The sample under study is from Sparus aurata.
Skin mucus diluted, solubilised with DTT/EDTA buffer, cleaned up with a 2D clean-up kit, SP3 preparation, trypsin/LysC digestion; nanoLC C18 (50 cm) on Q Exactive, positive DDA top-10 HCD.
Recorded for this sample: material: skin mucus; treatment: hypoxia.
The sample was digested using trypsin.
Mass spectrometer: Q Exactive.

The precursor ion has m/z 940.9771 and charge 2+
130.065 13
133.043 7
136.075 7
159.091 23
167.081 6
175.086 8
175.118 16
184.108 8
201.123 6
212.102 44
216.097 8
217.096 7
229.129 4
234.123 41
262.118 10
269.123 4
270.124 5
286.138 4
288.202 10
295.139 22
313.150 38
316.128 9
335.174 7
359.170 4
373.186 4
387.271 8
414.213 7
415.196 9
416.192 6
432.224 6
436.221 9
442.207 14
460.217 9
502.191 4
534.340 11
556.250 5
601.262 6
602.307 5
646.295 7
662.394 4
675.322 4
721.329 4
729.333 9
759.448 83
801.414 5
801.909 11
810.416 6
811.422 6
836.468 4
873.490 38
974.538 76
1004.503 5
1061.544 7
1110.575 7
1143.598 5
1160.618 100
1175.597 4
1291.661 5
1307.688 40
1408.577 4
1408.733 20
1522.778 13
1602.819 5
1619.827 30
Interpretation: NFPNTFWTNPQFVIR [firm, 99%]
PTMs: none; Chemical formula: C90H125N23O22; Calculated mass: 1879.9370 Da; Precursor error: +1.4 ppm; Explained intensity: 77%; Protein: Calpain-2 catalytic subunit (CAPN2, A0A671TFU1); Precursor neutral mass: 1879.940 Da; Order taken from the database: N1-F2
Interpreted peaks: imm W at 159.091, y1 at 175.118, internal PN-CO at 184.108, internal PN at 212.102, internal NT at 216.097, a2 at 234.123, b2 at 262.118, y2 at 288.202, internal PNT-H2O at 295.139, internal PNT at 313.150, b3 at 359.170, internal PQF at 373.186, y3 at 387.271, internal FPNT at 460.217, y4 at 534.340, b5-H2O at 556.250, internal PNTFW at 646.295, y5 at 662.394, b6 at 721.329, y6 at 759.448, y13-H2O(2+) at 801.414, y13-NH3(2+) at 801.909, y13(2+) at 810.416, y7 at 873.490, y8 at 974.538, y9-NH3 at 1143.598, y9 at 1160.618, y10 at 1307.688, y11 at 1408.733, y12 at 1522.778, y13 at 1619.827